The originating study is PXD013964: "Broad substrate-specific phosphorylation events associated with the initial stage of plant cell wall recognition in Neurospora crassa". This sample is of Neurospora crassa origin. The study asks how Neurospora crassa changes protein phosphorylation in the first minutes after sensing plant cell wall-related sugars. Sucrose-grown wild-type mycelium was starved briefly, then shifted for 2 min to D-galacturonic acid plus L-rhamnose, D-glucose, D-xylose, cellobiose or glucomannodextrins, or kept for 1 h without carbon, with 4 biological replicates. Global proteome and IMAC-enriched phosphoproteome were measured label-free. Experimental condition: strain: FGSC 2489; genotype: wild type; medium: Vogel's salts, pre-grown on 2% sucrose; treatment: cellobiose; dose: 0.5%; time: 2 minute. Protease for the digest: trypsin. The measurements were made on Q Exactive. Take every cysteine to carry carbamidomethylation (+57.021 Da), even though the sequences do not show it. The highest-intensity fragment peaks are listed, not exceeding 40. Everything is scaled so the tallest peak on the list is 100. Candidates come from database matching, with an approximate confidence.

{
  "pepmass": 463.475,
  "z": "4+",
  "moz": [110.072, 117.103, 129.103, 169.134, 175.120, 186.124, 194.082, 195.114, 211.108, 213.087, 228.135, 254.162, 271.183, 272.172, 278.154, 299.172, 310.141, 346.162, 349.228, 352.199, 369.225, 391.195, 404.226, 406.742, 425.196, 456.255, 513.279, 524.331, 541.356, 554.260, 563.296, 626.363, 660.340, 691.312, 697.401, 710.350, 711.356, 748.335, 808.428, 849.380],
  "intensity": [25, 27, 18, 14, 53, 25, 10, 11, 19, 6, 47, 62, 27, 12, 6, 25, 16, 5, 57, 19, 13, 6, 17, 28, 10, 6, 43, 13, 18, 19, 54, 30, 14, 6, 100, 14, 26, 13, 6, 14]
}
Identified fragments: 110.07: imm. H; 175.12: y1; 254.16: b2; 310.14: internal PPD; 346.16: y5²⁺; 391.20: y3; 425.20: y7²⁺; 554.26: y4; 563.30: b5; 660.34: b6; 691.31: y5; 748.34: y6; 849.38: y7
Ranked matches:
1. RPPPDPVNETGHYTDR (prob. 99%)
Mods: none
Monoisotopic mass: 1849.8707 Da
Matched intensity: 32%
Bonds covered: 9 of 15
Protein: Isoleucine--tRNA ligase, cytoplasmic (NCU03575, Q1K4T0)
Position in protein: 342-357
Organism: Neurospora crassa
Neutral mass: 1849.871 Da
Order not fixed by the main ion series: R1-P2, P3-D5, V7-E9, T14-D15